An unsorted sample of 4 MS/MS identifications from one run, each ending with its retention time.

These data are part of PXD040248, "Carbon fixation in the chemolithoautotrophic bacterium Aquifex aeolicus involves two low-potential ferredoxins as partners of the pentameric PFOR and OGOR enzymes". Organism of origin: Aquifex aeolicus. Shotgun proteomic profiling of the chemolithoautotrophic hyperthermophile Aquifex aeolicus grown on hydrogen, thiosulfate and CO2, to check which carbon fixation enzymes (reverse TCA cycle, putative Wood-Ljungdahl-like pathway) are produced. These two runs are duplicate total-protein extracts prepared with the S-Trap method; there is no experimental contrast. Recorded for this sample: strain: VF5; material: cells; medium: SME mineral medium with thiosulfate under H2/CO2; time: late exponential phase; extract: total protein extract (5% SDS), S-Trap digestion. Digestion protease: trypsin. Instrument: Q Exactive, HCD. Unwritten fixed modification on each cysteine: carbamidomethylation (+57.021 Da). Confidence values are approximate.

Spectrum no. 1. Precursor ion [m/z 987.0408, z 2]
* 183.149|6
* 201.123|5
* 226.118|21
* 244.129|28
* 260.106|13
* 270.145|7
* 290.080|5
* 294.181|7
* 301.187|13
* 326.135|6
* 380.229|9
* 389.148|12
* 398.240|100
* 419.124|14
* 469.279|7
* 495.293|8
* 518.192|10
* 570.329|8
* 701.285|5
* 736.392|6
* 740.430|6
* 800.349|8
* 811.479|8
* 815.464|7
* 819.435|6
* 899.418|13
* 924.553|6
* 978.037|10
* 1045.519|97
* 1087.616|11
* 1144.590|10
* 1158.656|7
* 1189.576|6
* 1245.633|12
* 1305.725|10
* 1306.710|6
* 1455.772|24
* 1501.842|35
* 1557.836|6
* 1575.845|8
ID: EVDKPVFAYIAGITAPPGK - 0.99
Assignments:
m/z 201.123: a(2)
m/z 244.129: int DK
m/z 270.145: int TAP
m/z 301.187: y(3)
m/z 326.135: b(3)-H2O
m/z 380.229: y(4)-H2O
m/z 398.240: y(4)
m/z 469.279: y(5)
m/z 570.329: y(6)
m/z 740.430: y(8)
m/z 811.479: y(9)
m/z 815.464: y(16)++
m/z 924.553: y(10)
m/z 978.037: parent-H2O++
m/z 1087.616: y(11)
m/z 1158.656: y(12)
m/z 1305.725: y(13)
m/z 1501.842: y(15)
m/z 1557.836: b(15)-H2O
m/z 1575.845: b(15)
RT (min): 130.2

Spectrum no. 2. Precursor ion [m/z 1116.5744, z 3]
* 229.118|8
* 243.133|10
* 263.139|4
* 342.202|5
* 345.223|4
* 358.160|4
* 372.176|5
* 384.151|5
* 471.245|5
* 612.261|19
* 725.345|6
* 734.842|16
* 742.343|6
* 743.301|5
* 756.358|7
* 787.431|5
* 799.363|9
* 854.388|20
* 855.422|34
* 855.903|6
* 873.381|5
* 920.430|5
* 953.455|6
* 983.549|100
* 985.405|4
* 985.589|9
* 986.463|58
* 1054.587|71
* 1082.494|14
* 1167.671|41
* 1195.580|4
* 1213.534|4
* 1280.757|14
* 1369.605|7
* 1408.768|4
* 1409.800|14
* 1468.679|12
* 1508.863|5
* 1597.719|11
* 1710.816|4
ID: LPEGVEMVMPGDNVELEVELIAPVALEEGLR - 0.95
Assignments:
m/z 229.118: int VE
m/z 243.133: int EL
m/z 342.202: int VEL
m/z 345.223: y(3)
m/z 358.160: int EVE
m/z 372.176: int ELE
m/z 384.151: int PGDN
m/z 471.245: int VELE
m/z 612.261: int PGDNVE
m/z 756.358: b(7)
m/z 787.431: y(7)
m/z 855.422: b(8)
m/z 983.549: y(9)
m/z 986.463: b(9)
m/z 1054.587: y(10)
m/z 1167.671: y(11)
m/z 1280.757: y(12)
m/z 1369.605: b(13)
m/z 1409.800: y(13)
m/z 1468.679: b(14)
m/z 1508.863: y(14)
m/z 1597.719: b(15)
m/z 1710.816: b(16)
RT (min): 142.1

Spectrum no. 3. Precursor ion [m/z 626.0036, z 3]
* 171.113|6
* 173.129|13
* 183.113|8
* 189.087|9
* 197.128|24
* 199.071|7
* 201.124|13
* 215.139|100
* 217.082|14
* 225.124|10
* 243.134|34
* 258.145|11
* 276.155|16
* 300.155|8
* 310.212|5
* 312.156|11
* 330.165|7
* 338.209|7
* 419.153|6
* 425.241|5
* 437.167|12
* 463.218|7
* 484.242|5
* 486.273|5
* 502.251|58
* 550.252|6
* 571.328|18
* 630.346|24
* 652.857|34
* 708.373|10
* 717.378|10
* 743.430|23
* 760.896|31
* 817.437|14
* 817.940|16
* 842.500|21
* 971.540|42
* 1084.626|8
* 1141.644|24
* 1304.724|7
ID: EILSEYGIEVLKPEEK - 0.99
Assignments:
m/z 171.113: int GI
m/z 173.129: int LS-CO
m/z 183.113: int LS-H2O
m/z 189.087: int SE-CO
m/z 199.071: int SE-H2O
m/z 201.124: int LS
m/z 215.139: a(2)
m/z 217.082: int SE
m/z 225.124: b(2)-H2O
m/z 243.134: b(2)
m/z 258.145: y(2)-H2O
m/z 276.155: y(2)
m/z 300.155: int GIE
m/z 312.156: int LSE-H2O
m/z 330.165: int LSE
m/z 338.209: b(3)-H2O
m/z 425.241: b(4)-H2O
m/z 437.167: int SEYG
m/z 463.218: int EYGI
m/z 484.242: y(4)-H2O
m/z 486.273: y(8)++
m/z 502.251: y(4)
m/z 571.328: y(10)++
m/z 630.346: y(5)
m/z 652.857: y(11)++
m/z 708.373: y(12)-H2O++
m/z 717.378: y(12)++
m/z 743.430: y(6)
m/z 760.896: y(13)++
m/z 817.437: y(14)++
m/z 817.940: y(14)++ isotope
m/z 842.500: y(7)
m/z 971.540: y(8)
m/z 1084.626: y(9)
m/z 1141.644: y(10)
RT (min): 123.9

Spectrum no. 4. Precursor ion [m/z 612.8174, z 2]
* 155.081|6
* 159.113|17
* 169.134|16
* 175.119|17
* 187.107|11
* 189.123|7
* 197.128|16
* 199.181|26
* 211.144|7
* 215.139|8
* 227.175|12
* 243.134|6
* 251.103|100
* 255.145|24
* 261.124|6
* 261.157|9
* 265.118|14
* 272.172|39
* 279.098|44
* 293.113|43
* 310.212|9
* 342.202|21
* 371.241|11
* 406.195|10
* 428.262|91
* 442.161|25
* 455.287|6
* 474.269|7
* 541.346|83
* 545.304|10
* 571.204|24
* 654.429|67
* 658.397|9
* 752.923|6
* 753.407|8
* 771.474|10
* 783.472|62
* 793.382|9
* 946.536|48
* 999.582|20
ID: DYYEILGVPR - 0.99
Assignments:
m/z 169.134: int VP-CO
m/z 175.119: y(1)
m/z 197.128: int VP
m/z 215.139: int EI-CO
m/z 243.134: int EI
m/z 251.103: a(2)
m/z 255.145: y(2)-NH3
m/z 265.118: int YE-CO
m/z 272.172: y(2)
m/z 279.098: b(2)
m/z 293.113: int YE
m/z 371.241: y(3)
m/z 406.195: int YEI
m/z 428.262: y(4)
m/z 442.161: b(3)
m/z 541.346: y(5)
m/z 571.204: b(4)
m/z 654.429: y(6)
m/z 783.472: y(7)
m/z 946.536: y(8)
Looks chimeric with: IIDLLIANVNK [z=2] - b(2) 227.175, y(2) 261.157, b(3) 342.202, b(4) 455.287, y(4) 474.269, y(5) 545.304, y(7) 771.474, y(9) 999.582
RT (min): 127.4